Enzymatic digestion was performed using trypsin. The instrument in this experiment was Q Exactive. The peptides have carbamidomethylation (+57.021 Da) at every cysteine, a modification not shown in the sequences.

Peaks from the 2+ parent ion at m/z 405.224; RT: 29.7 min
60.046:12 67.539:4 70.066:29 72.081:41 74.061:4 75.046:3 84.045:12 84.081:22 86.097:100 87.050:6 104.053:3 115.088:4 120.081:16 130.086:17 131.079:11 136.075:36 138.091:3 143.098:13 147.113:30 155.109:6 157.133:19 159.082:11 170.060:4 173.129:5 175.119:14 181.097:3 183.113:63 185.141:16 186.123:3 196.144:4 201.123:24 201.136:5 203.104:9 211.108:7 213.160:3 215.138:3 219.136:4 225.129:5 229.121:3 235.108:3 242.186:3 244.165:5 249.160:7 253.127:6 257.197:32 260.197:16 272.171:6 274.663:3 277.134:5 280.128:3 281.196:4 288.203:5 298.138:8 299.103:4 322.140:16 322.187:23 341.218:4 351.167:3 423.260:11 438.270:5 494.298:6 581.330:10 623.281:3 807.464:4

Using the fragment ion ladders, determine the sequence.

A precursor at m/z 405.224 with charge 2+ means a neutral mass of 808.433 Da.

Take water plus a proton (19.018) as the start and read the y series from the C-terminus:
y1 147.113: +128.095 = K
y2 260.197: +113.084 = L/I
y3 423.260: +163.063 = Y
y4 494.298: +71.038 = A
y5 581.330: +87.032 = S
Subtracting the last y ion from MH+: 228.11 = a gap that may be D + L/I, or E + V, or M + P (this step gives no order)

So far the sequence reads [228.11]SAYLK, with masses in place of the unread parts. Mass does not tell L from I, so L stands for either.

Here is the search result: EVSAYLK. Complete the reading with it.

The gap of 228.11 is EV, calculated 228.111.
Total: 808.433 Da calculated, 808.433 Da from the precursor.

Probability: 0.95
Fragment annotation:
ion	m/z
imm. L/I	86.097
imm. V	72.081
imm. Y	136.075
y1	147.113
a2	201.123
imm. K-NH3	84.081
y1-NH3	130.086
y2	260.197
internal-SAY	322.140
imm. E-H2O	84.045
y3	423.260
y5	581.330
b3-H2O	298.138
b2-H2O	211.108
y4	494.298
internal-AY	235.108
b2	229.121
y2-H2O	242.186